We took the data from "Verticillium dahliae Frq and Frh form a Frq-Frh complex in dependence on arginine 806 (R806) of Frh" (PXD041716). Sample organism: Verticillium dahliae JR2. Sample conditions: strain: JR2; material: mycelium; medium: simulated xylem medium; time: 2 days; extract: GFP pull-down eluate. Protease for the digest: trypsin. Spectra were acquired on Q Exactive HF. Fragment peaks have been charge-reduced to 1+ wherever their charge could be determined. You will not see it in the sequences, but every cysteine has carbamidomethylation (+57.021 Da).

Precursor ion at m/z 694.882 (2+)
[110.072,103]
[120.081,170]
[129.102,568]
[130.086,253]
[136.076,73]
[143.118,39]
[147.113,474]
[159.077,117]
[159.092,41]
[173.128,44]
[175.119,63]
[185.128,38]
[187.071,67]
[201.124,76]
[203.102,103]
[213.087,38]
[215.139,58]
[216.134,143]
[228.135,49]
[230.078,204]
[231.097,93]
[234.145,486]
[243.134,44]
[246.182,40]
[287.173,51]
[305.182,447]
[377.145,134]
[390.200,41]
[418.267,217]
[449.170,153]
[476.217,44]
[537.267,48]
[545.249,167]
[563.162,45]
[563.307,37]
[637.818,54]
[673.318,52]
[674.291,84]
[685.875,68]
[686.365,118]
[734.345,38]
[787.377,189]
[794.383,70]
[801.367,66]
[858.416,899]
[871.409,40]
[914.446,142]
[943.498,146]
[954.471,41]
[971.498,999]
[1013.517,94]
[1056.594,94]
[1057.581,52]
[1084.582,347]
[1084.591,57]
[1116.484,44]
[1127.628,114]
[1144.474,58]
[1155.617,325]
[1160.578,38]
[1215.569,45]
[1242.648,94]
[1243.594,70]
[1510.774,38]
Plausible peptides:
1. RICDEIAIIASK (99%)
Modifications: only the fixed ones
Monoisotopic mass: 1387.7493 Da
Cleavages seen: 8 of 11
Fragment assignments: 129.102: y1-H2O, 130.086: y1-NH3, 147.113: y1, 159.077: internal-AS, 185.128: internal-IA, 215.139: internal-EI-CO, 216.134: y2-H2O, 234.145: y2, 243.134: internal-EI, 287.173: y3-H2O, 305.182: y3, 418.267: y4, 545.249: b4, 674.291: b5, 685.875: parent-H2O^2+, 686.365: parent-NH3^2+, 787.377: b6, 858.416: b7, 943.498: a8, 954.471: b8-NH3, 971.498: b8, 1056.594: a9, 1084.582: b9, 1127.628: a10, 1155.617: b10, 1242.648: b11